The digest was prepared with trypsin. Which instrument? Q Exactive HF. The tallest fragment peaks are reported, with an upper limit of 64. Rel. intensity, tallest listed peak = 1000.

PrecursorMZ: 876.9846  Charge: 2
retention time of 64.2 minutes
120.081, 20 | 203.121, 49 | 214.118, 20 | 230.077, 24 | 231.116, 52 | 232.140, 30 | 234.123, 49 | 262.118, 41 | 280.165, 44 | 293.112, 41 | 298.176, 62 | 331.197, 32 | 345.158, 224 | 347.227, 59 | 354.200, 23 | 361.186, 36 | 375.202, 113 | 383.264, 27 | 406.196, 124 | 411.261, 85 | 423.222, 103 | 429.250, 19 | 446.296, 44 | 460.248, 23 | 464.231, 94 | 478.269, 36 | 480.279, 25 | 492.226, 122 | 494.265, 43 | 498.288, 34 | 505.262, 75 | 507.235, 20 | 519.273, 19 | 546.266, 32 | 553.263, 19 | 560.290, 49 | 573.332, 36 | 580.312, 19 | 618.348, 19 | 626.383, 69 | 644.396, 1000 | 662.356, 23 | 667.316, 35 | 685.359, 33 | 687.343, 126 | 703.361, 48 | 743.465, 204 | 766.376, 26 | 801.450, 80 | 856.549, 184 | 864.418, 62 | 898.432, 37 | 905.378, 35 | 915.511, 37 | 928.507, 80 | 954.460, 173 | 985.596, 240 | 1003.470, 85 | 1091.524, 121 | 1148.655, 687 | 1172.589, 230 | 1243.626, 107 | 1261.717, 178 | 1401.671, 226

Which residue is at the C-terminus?
The residue is lysine (K).

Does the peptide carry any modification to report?
Modifications to report: none.

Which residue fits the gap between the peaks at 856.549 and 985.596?
Difference 129.047, in line with glutamate (E) (residue mass 129.043).

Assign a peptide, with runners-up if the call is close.
MVNFLYEIVPTVLSK (almost certain)

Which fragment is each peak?
644.40: y6
1148.66: y10
985.60: y9
345.16: b3
743.47: y7
856.55: y8
406.20: internal LYE
492.23: b4
375.20: internal NFL
464.23: a4
411.26: internal IVPT
505.26: internal YEIV
626.38: y6-18
298.18: internal VPT
347.23: y3
231.12: b2
203.12: a2
234.12: internal NF-28
446.30: y4
280.17: internal VPT-18
293.11: internal YE
262.12: internal NF
361.19: internal VNF
498.29: internal PTVLS
214.12: internal VN
120.08: imm. F
553.26: internal FLYE

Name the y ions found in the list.
y3, y4, y6, y7, y8, y9 and y10.